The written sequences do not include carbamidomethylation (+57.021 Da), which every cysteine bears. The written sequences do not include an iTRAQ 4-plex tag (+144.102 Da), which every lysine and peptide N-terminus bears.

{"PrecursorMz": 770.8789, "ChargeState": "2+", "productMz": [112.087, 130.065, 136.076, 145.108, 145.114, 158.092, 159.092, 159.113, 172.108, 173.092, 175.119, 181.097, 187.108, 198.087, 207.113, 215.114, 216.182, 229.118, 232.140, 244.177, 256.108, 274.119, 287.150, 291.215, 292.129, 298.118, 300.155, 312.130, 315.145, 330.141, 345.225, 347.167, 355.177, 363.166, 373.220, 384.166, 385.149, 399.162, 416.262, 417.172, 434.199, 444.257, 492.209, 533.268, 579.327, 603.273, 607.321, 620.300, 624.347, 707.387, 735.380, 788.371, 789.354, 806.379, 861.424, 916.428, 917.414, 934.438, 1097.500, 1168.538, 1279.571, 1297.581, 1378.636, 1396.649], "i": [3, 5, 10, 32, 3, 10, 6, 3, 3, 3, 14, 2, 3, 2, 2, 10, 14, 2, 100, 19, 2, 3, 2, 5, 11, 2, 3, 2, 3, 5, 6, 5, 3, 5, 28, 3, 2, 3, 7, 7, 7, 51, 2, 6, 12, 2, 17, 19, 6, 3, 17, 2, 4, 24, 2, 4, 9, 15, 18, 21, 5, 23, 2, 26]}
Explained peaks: 175.119 y1 | 232.140 y2 | 347.167 y3 | 434.199 y4 | 533.268 y5 | 620.300 y6 | 806.379 y7 | 934.438 y8 | 1097.500 y9 | 1168.538 y10 | 1297.581 y11 | 244.177 b1 | 373.220 b2 | 444.257 b3 | 607.321 b4 | 735.380 b5 | 158.092 y1-NH3 | 215.114 y2-NH3 | 330.141 y3-NH3 | 417.172 y4-NH3 | 603.273 y6-NH3 | 788.371 y7-H2O | 789.354 y7-NH3 | 916.428 y8-H2O | 917.414 y8-NH3 | 1279.571 y11-H2O | 216.182 a1 | 345.225 a2 | 416.262 a3 | 579.327 a4 | 707.387 a5 | 159.113 int SV-CO | 187.108 int SV | 256.108 int WS-H2O | 274.119 int WS | 287.150 int QW-CO | 292.129 int YQ | 315.145 int QW | 363.166 int AYQ | 492.209 int EAYQ | 112.087 Imm-R-NH3 | 136.076 Imm-Y | 159.092 Imm-W | 145.108 whole tag
Ranking: {"VEAYQWSVSDGR": "firm"}
Modified residues: only the fixed ones
Formula: C65[13C]3H101N18[15N]O22
Theoretical neutral mass: 1539.7440 Da
Matched intensity: 87%
Bond coverage: 11 of 11
From protein: Phospholipase A-2-activating protein (Plaa, P27612)
Position in protein: 362-373
Species: Mus musculus

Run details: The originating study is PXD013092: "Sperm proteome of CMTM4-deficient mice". The sample was prepared from Mus musculus. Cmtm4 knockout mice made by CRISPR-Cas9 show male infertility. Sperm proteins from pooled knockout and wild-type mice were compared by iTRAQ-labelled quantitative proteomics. Sample conditions: material: sperm; itraq mix: Cmtm4 knockout and wild type. Enzyme: trypsin. Instrument: Q Exactive.